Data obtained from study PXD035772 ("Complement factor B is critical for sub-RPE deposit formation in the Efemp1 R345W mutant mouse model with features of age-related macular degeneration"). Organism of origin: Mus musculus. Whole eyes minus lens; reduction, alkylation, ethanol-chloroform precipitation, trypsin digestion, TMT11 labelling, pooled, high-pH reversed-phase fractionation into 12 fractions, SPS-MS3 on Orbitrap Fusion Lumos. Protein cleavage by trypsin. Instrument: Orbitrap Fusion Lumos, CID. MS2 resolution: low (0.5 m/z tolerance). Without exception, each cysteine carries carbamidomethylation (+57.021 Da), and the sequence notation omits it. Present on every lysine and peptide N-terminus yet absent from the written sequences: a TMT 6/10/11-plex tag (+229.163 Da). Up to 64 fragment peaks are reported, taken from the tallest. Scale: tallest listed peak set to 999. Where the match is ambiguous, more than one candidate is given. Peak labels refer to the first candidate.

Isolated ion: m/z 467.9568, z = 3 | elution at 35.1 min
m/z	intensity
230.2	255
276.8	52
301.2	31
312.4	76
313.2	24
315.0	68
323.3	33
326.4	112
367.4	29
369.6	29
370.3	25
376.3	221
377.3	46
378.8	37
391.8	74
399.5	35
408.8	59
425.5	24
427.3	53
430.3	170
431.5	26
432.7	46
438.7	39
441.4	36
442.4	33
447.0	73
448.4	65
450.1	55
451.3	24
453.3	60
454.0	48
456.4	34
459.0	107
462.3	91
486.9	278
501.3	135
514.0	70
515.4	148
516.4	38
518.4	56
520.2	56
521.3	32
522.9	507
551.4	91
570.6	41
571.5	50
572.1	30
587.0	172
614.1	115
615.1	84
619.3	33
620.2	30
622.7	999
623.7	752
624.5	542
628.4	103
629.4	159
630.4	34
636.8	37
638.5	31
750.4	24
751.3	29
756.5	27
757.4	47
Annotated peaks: 376.3 = y1; 486.9 = y6++; 551.4 = y7++; 301.2 = b1; 430.3 = b2; 501.3 = b3; 629.4 = b4; 757.4 = b5; 515.4 = y2-NH3; 628.4 = y3-NH3; 462.3 = precursor-H2O+++; 377.3 = y1 M+1; 431.5 = b2 M+1; 516.4 = y2-NH3 M+1; 630.4 = b4 M+1
Interpretation: AEAQQLRK (99%)
Formula: C55[13C]8H110N16[15N]2O17; Theoretical neutral mass: 1400.8505 Da; Matched intensity: 23%; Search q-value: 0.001; Protein: Hsp90 co-chaperone Cdc37 (Cdc37, Q61081); Residues: 87-94; Taxon: Mus musculus; Precursor neutral mass: 1400.849 Da; Order not fixed by the main ion series: L6-R7